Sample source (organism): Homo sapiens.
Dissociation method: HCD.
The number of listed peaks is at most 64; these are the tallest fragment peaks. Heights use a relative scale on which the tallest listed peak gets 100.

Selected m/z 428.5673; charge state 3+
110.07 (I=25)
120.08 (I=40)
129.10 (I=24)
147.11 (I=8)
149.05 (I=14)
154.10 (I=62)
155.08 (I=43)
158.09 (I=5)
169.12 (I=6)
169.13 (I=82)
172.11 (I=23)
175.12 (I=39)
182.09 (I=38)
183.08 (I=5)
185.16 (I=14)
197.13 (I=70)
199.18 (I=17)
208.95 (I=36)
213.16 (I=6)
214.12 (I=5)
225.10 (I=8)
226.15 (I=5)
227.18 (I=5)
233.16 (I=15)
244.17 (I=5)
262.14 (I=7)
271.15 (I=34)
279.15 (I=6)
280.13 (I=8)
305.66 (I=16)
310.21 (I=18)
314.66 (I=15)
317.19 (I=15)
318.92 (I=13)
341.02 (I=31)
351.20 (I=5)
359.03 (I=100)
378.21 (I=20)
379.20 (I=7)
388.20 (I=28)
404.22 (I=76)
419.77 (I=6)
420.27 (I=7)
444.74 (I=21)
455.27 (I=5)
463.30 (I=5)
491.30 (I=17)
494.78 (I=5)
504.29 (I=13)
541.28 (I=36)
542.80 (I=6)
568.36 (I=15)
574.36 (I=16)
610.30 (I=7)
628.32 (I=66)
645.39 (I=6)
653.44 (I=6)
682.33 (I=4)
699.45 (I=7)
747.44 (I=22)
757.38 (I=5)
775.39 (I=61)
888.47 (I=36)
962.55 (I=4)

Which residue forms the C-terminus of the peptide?
R (arginine).

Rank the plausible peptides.
QAPVIFSHSAAR, 99%

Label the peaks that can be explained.
mz,ion
175.12,y1
317.19,y3
404.22,y4
541.28,y5
271.15,y5²⁺
628.32,y6
314.66,y6²⁺
775.39,y7
388.20,y7²⁺
888.47,y8
444.74,y8²⁺
542.80,y10²⁺
158.09,y1-NH3
262.14,y5-H2O²⁺
610.30,y6-H2O
305.66,y6-H2O²⁺
757.38,y7-H2O
182.09,b2-H2O
183.08,b2-NH3
279.15,b3-H2O
280.13,b3-NH3
378.21,b4-H2O
379.20,b4-NH3
491.30,b5-H2O
172.11,a2
169.13,internal PV-CO
185.16,internal VI-CO
197.13,internal PV
213.16,internal VI
225.10,internal SH
310.21,internal PVI
110.07,immonium H
120.08,immonium F

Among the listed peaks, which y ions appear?
y1, y3, y4, y5, y6, y7, y8 and y10.

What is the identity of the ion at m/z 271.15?
That peak, m/z 271.15, is y5²⁺: the last 5 residues (HSAAR), charge 2+.